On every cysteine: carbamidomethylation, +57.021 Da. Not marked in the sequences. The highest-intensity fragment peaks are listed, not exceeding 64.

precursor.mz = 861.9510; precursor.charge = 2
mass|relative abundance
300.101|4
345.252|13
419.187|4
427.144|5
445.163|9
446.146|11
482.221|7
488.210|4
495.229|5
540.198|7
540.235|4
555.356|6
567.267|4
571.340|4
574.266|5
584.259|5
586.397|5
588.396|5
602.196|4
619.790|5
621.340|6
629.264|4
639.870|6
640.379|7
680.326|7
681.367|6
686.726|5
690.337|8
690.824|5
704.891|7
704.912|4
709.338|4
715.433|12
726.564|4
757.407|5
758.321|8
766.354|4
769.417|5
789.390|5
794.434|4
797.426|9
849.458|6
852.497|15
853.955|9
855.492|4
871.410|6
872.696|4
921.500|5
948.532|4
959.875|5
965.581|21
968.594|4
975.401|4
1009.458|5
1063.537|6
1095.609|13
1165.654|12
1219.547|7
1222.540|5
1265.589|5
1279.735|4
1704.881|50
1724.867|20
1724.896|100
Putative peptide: EGEELAELHEQIVVK
Probability: 0.99
PTMs: none
Elemental formula: C75H123N19O27
Mass error: +2.2 ppm
Matched intensity: 24%
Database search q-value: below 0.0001
Protein match: Probable transaldolase (tal, A0A1M5ICD8)
Protein positions: 73-87
Protein's organism: Flavobacterium johnsoniae
Measured neutral mass: 1721.887 Da
Order not shown by the fragments: G2-E4, A6-E7, V13-K15
Peaks accounted for: 345.252 (y3) | 427.144 (b4-H2O) | 445.163 (b4) | 540.235 (b5-H2O) | 586.397 (y5) | 639.870 (y11++) | 715.433 (y6) | 758.321 (b7) | 797.426 (y14++) | 852.497 (y7) | 871.410 (b8) | 965.581 (y8) | 1165.654 (y10) | 1265.589 (b11)

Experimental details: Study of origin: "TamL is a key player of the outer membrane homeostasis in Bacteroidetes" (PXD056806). The sample analysed here came from Flavobacterium johnsoniae. The study asks what the TamA-like lipoprotein TamL does in the Bacteroidota Flavobacterium johnsoniae, using an IPTG-controlled TamL depletion strain. Cells were grown with IPTG (TamL expressed) or without it (TamL depleted), and outer membrane fractions and outer membrane vesicles were compared by label-free proteomics, with lipidomics and pull-downs as further analyses. Sample details: medium: CYE medium. Digest: trypsin. The spectra were recorded on timsTOF Pro.